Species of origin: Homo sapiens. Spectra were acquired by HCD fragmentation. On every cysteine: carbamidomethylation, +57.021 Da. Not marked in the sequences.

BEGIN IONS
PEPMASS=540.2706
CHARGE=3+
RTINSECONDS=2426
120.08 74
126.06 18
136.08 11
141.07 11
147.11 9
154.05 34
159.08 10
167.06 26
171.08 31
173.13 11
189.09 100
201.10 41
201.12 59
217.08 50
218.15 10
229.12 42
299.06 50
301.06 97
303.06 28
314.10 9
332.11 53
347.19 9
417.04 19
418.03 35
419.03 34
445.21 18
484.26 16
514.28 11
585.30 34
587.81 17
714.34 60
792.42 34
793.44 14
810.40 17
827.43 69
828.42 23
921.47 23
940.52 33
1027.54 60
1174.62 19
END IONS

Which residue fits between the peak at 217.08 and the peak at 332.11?
The gap amounts to 115.03; the matching residue is aspartate (D) at residue mass 115.03.

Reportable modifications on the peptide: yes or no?
None to report.

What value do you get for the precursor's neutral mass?
The neutral mass is 1617.790 Da, from (m/z − 1.00728) × 3.

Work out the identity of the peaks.
147.11,y1 +K
218.15,y2 +A
347.19,y3 +E
484.26,y4 +H
585.30,y5 +T
714.34,y6 +E
827.43,y7 +I
940.52,y8 +L
1027.54,y9 +S
514.28,y9++
1174.62,y10 +F
587.81,y10++
217.08,b2 +SE
332.11,b3 +D
201.12,y2-NH3
810.40,y7-NH3
314.10,b3-H2O
189.09,a2
229.12,int(DL)
120.08,immonium F

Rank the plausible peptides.
SEDLFSLIETHEAK - 99%